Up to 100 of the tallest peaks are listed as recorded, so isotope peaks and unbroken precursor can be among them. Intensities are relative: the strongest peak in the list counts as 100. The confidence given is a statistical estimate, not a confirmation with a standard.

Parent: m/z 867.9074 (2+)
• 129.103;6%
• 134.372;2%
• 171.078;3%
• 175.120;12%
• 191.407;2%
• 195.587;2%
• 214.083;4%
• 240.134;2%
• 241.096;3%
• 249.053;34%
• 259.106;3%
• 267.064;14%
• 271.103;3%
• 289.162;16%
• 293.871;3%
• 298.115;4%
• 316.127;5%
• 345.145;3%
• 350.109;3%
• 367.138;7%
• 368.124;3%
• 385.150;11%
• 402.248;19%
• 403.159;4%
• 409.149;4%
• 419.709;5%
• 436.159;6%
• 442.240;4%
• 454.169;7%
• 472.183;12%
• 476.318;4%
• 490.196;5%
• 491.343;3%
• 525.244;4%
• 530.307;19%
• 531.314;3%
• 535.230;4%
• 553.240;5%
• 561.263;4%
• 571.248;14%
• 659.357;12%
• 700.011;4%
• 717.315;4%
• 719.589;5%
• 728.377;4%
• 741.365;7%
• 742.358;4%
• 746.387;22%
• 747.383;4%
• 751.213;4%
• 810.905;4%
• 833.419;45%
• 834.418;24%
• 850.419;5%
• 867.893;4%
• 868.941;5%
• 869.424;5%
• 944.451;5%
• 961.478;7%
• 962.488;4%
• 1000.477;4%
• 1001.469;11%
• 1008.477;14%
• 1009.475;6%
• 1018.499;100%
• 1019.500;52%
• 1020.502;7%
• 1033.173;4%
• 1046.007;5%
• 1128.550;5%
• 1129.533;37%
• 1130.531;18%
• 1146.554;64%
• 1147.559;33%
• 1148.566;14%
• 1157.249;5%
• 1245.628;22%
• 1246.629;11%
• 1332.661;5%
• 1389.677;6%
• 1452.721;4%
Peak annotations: [(175.120, "y1"), (289.162, "y2"), (402.248, "y3"), (530.307, "y4"), (659.357, "y5"), (746.387, "y6"), (833.419, "y7"), (961.478, "y8"), (1018.499, "y9"), (1146.554, "y10"), (1245.628, "y11"), (1332.661, "y12"), (1389.677, "y13"), (403.159, "b6"), (490.196, "b7"), (717.315, "b9"), (728.377, "y6-H2O"), (944.451, "y8-NH3"), (1000.477, "y9-H2O"), (1001.469, "y9-NH3"), (1128.550, "y10-H2O"), (1129.533, "y10-NH3"), (214.083, "b3-H2O"), (271.103, "b4-H2O"), (385.150, "b6-H2O"), (472.183, "b7-H2O"), (571.248, "b8-H2O"), (259.106, "int(SGGG)"), (345.145, "int(SEQ)"), (531.314, "y4 13C"), (747.383, "y6 13C"), (834.418, "y7 13C"), (962.488, "y8 13C"), (1019.500, "y9 13C"), (1020.502, "y9 13C2"), (1130.531, "y10-NH3 13C"), (1147.559, "y10 13C"), (1148.566, "y10 13C2"), (1246.629, "y11 13C")]
Proposed peptide: SSGGGGSVQGQSSEQLNR (99%)
Mods: none
Theoretical neutral mass: 1733.7929 Da
Error: +4.3 ppm
Matched intensity: 74%
From protein: Mitochondrial outer membrane protein SLC25A46 (SLC25A46, Q96AG3)
Taxon: Homo sapiens
Order not shown by the fragments: S1-G5

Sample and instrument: Origin (species): Homo sapiens. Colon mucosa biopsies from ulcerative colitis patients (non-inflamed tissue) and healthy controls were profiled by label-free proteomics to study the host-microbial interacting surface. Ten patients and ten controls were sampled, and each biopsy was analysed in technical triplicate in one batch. The sample: material: colon mucosa biopsy (sigmoid); clinical group: ulcerative colitis (non-inflamed tissue); method: nanoLC C18, Q Exactive Plus, positive DDA, label-free. How were the ions fragmented? By HCD.